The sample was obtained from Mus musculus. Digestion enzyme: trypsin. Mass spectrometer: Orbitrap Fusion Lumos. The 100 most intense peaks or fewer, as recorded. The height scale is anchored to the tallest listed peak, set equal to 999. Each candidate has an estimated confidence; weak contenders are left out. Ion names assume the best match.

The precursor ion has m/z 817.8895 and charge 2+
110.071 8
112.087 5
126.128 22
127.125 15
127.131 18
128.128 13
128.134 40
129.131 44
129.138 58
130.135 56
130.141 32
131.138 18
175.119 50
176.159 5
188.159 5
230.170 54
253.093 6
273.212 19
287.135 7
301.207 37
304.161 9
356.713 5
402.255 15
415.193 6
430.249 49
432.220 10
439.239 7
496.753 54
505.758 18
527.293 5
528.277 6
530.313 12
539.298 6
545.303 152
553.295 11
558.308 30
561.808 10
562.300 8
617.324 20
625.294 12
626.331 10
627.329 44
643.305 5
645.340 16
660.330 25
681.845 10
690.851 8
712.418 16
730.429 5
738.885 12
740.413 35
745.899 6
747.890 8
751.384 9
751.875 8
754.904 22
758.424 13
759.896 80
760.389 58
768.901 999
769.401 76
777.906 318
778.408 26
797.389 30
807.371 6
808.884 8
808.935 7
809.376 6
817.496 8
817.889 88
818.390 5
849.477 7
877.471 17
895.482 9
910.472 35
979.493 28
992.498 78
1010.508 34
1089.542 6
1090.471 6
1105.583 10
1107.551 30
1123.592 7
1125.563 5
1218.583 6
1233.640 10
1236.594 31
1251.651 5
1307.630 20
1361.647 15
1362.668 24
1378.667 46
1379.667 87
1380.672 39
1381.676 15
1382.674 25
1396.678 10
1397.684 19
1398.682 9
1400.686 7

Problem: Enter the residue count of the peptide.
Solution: 11 residues.

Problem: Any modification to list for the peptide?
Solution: Affirmative: a TMT 6/10/11-plex tag on the N-terminus and phosphorylation on S4.

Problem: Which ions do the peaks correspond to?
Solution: y1 +R at 175.119; y2 +E at 304.161; y3 +Q at 432.220; y4 +L at 545.303; y5 +D at 660.330; y6 +H at 797.389; y7 +L at 910.472; b1 +(+229.16)-A at 301.207; b2 +E at 430.249; b3 +Q at 558.308; b7 at 1090.471; y2-NH3 at 287.135; y3-NH3 at 415.193; y4-H2O at 527.293; y4-NH3 at 528.277; y5-NH3 at 643.305; y8-H3PO4 at 979.493; y9-H3PO4 at 1107.551; y10-H3PO4 at 1236.594; b4-H3PO4 at 627.329; b5-H3PO4 at 740.413; b6-H3PO4 at 877.471; b6-H3PO4^2 at 439.239; b7-H3PO4 at 992.498; b7-H3PO4^2 at 496.753; b8-H3PO4 at 1105.583; b8-H3PO4^2 at 553.295; b9-H3PO4 at 1233.640; b9-H3PO4^2 at 617.324; b10-H3PO4^2 at 681.845; a1 at 273.212; a2 at 402.255; a3 at 530.313; precursor-H3PO4^2 at 768.901; precursor-H2O^2 at 808.884; precursor^2 at 817.889; int HD at 253.093; imm(H) at 110.071; imm(R-NH3) at 112.087; cleaved tag at 230.170; tag reporter at 126.128; tag reporter at 127.125; tag reporter at 127.131; tag reporter at 128.128; tag reporter at 128.134; tag reporter at 129.131; tag reporter at 129.138; tag reporter at 130.135; tag reporter at 130.141; tag reporter at 131.138; precursor-H3PO4^2 isotope at 769.401; precursor^2 isotope at 818.390

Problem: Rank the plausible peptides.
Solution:
  (+229.16)-AEQS(+79.97)LHDLQER, high